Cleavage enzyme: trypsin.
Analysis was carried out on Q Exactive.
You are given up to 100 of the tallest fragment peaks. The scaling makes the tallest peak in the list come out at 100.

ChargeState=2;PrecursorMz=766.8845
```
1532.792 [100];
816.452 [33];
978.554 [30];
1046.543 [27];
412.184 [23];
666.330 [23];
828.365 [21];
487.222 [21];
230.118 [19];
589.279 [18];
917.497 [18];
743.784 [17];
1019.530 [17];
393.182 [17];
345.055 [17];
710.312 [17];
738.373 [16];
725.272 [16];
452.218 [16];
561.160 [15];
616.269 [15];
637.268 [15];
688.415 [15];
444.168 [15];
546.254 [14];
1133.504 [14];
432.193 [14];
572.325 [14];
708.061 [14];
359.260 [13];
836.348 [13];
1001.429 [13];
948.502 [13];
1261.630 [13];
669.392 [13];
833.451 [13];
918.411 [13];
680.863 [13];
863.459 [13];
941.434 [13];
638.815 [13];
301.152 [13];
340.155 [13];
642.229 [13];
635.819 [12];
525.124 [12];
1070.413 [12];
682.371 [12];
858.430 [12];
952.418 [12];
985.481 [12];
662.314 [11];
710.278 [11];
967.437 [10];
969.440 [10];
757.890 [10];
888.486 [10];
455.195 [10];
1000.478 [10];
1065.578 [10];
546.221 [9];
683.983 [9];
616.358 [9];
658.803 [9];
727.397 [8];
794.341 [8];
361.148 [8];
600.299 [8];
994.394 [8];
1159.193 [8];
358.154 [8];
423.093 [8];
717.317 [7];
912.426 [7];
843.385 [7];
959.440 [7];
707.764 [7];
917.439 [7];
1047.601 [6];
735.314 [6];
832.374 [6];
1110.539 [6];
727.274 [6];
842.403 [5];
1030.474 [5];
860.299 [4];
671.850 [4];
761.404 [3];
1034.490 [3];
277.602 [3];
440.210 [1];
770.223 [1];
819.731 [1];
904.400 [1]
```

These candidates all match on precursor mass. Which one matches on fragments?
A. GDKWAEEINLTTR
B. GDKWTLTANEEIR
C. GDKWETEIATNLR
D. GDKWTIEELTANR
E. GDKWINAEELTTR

It's C: GDKWETEIATNLR.

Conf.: almost certain
What each peak is:
mz,ion
816.452,y7
917.497,y8
1046.543,y9
680.863,y11++
738.373,y12++
301.152,b3
487.222,b4
616.269,b5
717.317,b6
959.440,b8
1030.474,b9
669.392,y6-H2O
671.850,y11-H2O++
941.434,b8-H2O